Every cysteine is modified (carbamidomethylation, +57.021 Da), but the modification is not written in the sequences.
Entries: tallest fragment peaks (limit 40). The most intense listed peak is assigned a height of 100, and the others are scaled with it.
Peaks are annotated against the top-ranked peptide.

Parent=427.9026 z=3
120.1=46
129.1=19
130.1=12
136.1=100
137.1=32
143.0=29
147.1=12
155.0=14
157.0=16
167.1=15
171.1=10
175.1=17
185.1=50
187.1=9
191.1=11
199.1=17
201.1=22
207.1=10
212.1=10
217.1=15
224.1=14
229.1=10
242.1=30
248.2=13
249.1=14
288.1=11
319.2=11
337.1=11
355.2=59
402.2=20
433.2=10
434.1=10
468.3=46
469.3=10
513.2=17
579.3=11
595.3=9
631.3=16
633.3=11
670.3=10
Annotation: 136.1 = Y immonium | 355.2 = y3 | 185.1 = y1 | 468.3 = y4 | 242.1 = y2 | 631.3 = y5 | 167.1 = y1-H2O | 224.1 = y2-H2O | 633.3 = b6-H2O | 433.2 = b4-H2O | 469.3 = y4 13C
Top candidate: QK(+8.01)ADEAYLIGR(+10.01)
Certainty: 0.99
Next best: none
Calculated mass: 1280.6844 Da
Error: +1.2 ppm
From protein: Pyruvate carboxylase, mitochondrial (PC, P11498)
Protein positions: 78-88
Organism: Homo sapiens
Neutral mass: 1280.686 Da
Residues the ladder does not order: Q1-A6

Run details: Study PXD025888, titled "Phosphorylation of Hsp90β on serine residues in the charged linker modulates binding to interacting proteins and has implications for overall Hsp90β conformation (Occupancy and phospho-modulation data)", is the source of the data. This sample is of Homo sapiens origin. The instrument used was Orbitrap Fusion. Fragments were measured at unit resolution, so match them within 0.5 m/z.